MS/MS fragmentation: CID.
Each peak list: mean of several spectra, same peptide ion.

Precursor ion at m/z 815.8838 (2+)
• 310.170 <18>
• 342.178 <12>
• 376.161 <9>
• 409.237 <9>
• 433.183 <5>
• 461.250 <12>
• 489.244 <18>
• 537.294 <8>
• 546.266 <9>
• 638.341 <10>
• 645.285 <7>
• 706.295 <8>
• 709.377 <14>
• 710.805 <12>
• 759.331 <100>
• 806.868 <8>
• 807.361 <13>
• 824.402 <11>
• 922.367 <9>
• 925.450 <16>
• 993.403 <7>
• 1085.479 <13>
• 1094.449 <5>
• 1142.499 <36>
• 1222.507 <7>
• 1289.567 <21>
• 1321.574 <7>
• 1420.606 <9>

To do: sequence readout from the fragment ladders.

Converting the precursor at m/z 815.8838 (2+) to neutral mass gives 1629.753 Da.

Reading from the C-terminal end, the y series starts at water plus a proton (19.018):
y2 310.170: +291.152 = maybe K + Y; order not shown
y3 409.237: +99.067 = V
y4 537.294: +128.057 = Q
y5 638.341: +101.047 = T
y6 709.377: +71.036 = A
y7 824.402: +115.025 = D
y8 925.450: +101.048 = T
y? 1085.479: +160.029 = maybe C + G; order not shown
y? 1142.499: +57.020 = G
y? 1289.567: +147.068 = F
y? 1420.606: +131.039 = M
From the last y ion up to MH+: 210.15 = maybe L/I + P; order not shown

b series read N-terminus first; origin at a proton (1.007):
b? 342.178: +341.171 = a gap that this step does not resolve
b? 489.244: +147.066 = F
b? 546.266: +57.022 = G
b? 706.295: +160.029 = maybe C + G; order not shown
b? 922.367: +216.072 = maybe D + T, or E + S; order not shown
b? 993.403: +71.036 = A
b? 1094.449: +101.046 = T
b? 1222.507: +128.058 = Q
b? 1321.574: +99.067 = V
Taking water and the last b ion from MH+ leaves 291.18 = maybe K + Y; order not shown

That gives [gap 210.15]MFG[gap 160.029]TDATQV[gap 291.152]; these steps do not settle the rest.

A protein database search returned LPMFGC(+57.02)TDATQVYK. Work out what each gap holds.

210.15 Da is LP, whose residues add up to 210.137.
160.029 Da is C(+57.02), whose residues add up to 160.031.
291.152 Da is YK, whose residues add up to 291.158.
The peptide's calculated mass is 1629.753 Da.

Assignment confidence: very strong
Peaks accounted for: 310.170 y2 +YK | 409.237 y3 +V | 537.294 y4 +Q | 638.341 y5 +T | 709.377 y6 +A | 824.402 y7 +D | 925.450 y8 +T | 1085.479 y9 +C(+57.02) | 1142.499 y10 +G | 1289.567 y11 +F | 645.285 y11^2 | 1420.606 y12 +M | 710.805 y12^2 | 759.331 y13^2 +P | 342.178 b3 +LPM | 489.244 b4 +F | 546.266 b5 +G | 706.295 b6 +C(+57.02) | 922.367 b8 +TD | 993.403 b9 +A | 1094.449 b10 +T | 1222.507 b11 +Q | 1321.574 b12 +V | 461.250 a4 | 806.868 precursor-18^2 | 376.161 internal PMF | 433.183 internal PMFG | 807.361 precursor-18^2+i